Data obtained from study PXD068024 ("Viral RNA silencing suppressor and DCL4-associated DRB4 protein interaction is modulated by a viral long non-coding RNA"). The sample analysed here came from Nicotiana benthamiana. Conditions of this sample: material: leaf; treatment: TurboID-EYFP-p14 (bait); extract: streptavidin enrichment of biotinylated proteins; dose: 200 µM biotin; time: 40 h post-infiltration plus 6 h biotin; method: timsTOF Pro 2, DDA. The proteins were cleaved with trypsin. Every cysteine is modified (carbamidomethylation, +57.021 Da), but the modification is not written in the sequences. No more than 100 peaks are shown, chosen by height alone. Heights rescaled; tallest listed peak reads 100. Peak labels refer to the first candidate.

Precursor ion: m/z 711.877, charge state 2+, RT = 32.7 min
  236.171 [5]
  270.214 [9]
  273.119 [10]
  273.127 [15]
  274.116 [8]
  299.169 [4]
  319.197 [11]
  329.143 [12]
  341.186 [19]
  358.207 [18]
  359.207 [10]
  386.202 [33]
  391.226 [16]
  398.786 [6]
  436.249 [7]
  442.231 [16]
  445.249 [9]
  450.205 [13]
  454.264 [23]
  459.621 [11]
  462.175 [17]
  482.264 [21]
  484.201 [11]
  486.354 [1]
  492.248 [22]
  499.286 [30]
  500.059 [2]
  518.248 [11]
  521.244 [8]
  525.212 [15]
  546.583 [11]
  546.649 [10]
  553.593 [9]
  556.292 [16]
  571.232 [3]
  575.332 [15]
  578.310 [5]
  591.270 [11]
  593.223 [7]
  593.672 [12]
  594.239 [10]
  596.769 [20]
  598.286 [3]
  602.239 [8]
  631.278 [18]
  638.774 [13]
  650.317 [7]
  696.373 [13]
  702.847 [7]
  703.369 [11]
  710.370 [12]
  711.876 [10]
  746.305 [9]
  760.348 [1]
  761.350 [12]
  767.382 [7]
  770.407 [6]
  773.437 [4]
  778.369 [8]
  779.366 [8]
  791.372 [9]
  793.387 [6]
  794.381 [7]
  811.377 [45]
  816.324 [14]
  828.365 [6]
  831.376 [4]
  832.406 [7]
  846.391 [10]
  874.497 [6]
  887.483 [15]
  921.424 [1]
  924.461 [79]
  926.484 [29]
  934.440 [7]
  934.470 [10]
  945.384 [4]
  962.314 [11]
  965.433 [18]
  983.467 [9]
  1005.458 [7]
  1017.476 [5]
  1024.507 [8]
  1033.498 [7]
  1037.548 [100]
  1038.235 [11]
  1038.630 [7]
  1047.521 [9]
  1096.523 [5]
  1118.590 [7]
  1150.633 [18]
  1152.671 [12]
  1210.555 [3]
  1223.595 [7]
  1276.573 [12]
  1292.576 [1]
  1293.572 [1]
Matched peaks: 319.197 (y3 +TAK), 482.264 (y4 +Y), 811.377 (y7 +DDV), 924.461 (y8 +L), 1037.548 (y9 +L), 1150.633 (y10 +L), 273.119 (b3 +SAN), 386.202 (b4 +L), 499.286 (b5 +L), 358.207 (a4), 703.369 (precursor-NH3 2+), 711.876 (precursor 2+), 299.169 (int ANL)
Assignment: SANLLLDDVYTAK
Est. probability: 99%
PTMs: none | Calculated monoisotopic mass: 1421.7402 Da | Backbone bonds with an ion: 6 of 12 | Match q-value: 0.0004 | Residues the ladder does not order: S1-N3, D7-V9, T11-K13